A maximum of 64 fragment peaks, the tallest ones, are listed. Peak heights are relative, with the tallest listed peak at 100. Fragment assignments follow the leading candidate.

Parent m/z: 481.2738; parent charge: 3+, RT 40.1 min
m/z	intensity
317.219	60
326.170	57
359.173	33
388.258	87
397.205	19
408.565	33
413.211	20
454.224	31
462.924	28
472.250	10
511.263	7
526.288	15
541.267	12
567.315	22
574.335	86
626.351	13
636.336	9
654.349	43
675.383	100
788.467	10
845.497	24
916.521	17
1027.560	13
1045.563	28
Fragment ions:
- y3 +IGK, 317.219
- y4 +A, 388.258
- y5 +W, 574.335
- y6 +T, 675.383
- y7 +L, 788.467
- y8 +G, 845.497
- y9 +A, 916.521
- y10 +E, 1045.563
- b5, 526.288
- b7 +AG, 654.349
- y10-H2O, 1027.560
- b7-H2O, 636.336
- a7, 626.351
- PVE internal, 326.170
- TWA internal, 359.173
- PVEAGL internal, 567.315
Call: ISPVEAGLTWAIGK (prob. 99%)
Mods: none | Elemental formula: C67H108N16O19 | Precursor mass error: +1.3 ppm | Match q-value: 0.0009 | Precursor neutral mass: 1440.800 Da | Cleavage: one end was not made by the enzyme | Order not shown by the fragments: I1-V4, I12-K14

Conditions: The analysed material came from Arabidopsis thaliana. The study asks how loss of ABC1 atypical kinases changes the protein composition of chloroplast plastoglobules and thylakoids in Arabidopsis. Wild type and null mutants abc1k1, abc1k3 and abc1k6 were grown on soil, and plastoglobule and thylakoid proteins were separated on two gels (biological replicates). Each lane was cut into gel slices and analysed by label-free LC-MS/MS. Sample conditions: strain: Col-0; time: 2.5 weeks growth; medium: soil, 16 hour photoperiod. The protease here was trypsin. MS instrument: Q Exactive.